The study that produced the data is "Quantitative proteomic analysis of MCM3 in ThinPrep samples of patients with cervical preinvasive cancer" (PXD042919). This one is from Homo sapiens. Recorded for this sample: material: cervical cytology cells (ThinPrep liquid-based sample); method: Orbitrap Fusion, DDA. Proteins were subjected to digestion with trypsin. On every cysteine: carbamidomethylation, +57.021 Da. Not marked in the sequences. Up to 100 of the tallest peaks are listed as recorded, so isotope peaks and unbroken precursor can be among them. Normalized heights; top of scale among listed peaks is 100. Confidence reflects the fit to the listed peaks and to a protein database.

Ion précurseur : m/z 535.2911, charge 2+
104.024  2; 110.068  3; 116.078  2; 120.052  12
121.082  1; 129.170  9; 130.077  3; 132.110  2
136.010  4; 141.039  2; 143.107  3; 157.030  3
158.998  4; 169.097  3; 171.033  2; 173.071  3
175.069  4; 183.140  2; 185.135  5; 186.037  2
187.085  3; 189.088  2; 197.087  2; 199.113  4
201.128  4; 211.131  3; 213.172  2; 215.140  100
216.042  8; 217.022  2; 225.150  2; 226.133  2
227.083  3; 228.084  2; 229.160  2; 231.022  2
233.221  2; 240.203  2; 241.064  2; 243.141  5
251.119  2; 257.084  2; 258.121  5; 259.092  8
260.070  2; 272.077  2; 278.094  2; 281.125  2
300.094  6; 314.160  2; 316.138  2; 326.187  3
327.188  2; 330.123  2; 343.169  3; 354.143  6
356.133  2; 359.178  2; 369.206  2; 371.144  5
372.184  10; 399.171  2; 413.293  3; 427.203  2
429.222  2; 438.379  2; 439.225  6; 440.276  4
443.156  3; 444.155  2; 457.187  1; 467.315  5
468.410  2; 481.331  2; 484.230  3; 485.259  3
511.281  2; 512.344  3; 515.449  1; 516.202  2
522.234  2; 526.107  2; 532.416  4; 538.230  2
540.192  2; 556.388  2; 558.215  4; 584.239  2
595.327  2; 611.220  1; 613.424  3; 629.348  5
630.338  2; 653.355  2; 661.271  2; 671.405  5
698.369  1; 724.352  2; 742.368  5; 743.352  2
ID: EELIADALPV
Assignment confidence: 99%
Other contenders: none close
Modified residues: none
Monoisotopic mass: 1068.5703 Da
Explained intensity: 33%
Cleavages seen: 5 of 9
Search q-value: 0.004
Source protein: Plakophilin-1 (PKP1, Q13835)
Measured neutral mass: 1068.568 Da
Termini: one end was not made by the enzyme
Order taken from the database: A5-A7, P9-V10
Matched peaks:
215.140	y2
259.092	b2
372.184	b3
485.259	b4
724.352	b7-H2O
742.368	b7